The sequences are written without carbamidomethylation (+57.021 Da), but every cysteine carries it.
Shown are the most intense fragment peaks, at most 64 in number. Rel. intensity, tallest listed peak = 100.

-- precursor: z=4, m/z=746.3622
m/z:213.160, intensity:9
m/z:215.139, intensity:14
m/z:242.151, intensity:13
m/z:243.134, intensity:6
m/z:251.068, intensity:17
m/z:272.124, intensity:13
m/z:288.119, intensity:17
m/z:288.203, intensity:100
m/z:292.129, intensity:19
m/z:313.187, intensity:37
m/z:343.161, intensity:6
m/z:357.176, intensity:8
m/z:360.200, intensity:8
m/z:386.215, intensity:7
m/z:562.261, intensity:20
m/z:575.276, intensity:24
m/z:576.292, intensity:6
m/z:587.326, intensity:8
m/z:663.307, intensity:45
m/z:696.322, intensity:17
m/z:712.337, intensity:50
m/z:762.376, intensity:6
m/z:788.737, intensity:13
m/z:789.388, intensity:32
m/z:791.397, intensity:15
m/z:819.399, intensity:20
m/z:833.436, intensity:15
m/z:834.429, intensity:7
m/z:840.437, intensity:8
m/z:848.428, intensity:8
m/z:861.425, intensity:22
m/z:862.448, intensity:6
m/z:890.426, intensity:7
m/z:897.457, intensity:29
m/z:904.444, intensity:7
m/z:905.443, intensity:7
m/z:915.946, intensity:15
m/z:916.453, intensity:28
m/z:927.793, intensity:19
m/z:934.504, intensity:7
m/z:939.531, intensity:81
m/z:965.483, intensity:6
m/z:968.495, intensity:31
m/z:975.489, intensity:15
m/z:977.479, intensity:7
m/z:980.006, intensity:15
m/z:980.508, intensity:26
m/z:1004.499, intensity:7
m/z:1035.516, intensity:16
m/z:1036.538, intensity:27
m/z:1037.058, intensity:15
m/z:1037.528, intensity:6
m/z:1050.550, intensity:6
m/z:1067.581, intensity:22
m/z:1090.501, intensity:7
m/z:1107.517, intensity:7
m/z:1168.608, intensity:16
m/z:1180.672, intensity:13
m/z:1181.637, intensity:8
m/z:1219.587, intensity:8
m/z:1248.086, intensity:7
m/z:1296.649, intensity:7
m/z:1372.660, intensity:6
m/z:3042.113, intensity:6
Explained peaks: 242.151: int LAG | 272.124: b3 | 288.119: int AES | 288.203: y2 | 575.276: y5 | 576.292: y11-NH3²⁺ | 712.337: y6 | 834.429: y15²⁺ | 840.437: y7 | 897.457: y8 | 915.946: y16²⁺ | 916.453: y16²⁺ 13C | 927.793: y24³⁺ | 968.495: y9 | 980.006: y17²⁺ | 980.508: y17²⁺ 13C | 1036.538: y18²⁺ | 1168.608: y11 | 1296.649: y12
Likeliest peptide: AEAESMYQIKYEELQSLAGKHGDDLR picked at isotope +1
Chance of being right: 0.50
Other contenders: AEAESMYQ[+0.9840]IKYEELQSLAGKHGDDLR, probability 0.40
Deamidation and a 13C precursor both add about 1 Da.
Protein match: Keratin, type II cytoskeletal 8 (KRT8, P05787)

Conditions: Sample: Homo sapiens. Recorded for this sample: material: colon mucosa biopsy; clinical group: rheumatoid arthritis, gastrointestinal healthy; method: label-free LC-MS/MS, Q Exactive Plus, positive DDA. The peptides result from digestion with trypsin. Frag. method: HCD.